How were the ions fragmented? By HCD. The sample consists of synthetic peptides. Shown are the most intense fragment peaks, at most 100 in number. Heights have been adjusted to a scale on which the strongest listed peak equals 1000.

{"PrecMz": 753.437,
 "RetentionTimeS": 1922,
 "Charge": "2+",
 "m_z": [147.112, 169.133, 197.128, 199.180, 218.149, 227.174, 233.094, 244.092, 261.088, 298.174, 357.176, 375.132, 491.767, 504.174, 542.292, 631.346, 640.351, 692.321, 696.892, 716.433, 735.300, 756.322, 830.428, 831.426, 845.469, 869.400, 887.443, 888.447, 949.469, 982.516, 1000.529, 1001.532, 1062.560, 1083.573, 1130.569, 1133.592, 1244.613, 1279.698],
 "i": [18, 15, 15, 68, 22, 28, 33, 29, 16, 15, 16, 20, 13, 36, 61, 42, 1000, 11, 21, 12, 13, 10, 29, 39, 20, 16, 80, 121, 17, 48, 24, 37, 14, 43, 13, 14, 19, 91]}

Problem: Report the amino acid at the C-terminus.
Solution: Lysine (K).

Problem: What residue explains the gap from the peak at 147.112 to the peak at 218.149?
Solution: A residue mass of 71.037, that of alanine (A), matches the observed gap of 71.037.

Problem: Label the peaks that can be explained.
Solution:
ion	m/z
y12²⁺	640.351
y12	1279.698
a2	199.180
y10²⁺	542.292
y10	1083.573
y12-H2O²⁺	631.346
b2	227.174
y2	218.149
y13²⁺	696.892
y8	845.469
y1	147.112
PVT internal	298.174
PV-CO internal	169.133
PV internal	197.128
y9²⁺	491.767
y7	716.433

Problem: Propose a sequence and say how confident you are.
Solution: LIPVTHEQGTVLAK
Confidence: near certain

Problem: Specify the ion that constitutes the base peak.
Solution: The peak at m/z 640.351 belongs to y12²⁺, i.e. the last 12 residues (PVTHEQGTVLAK), charge 2+.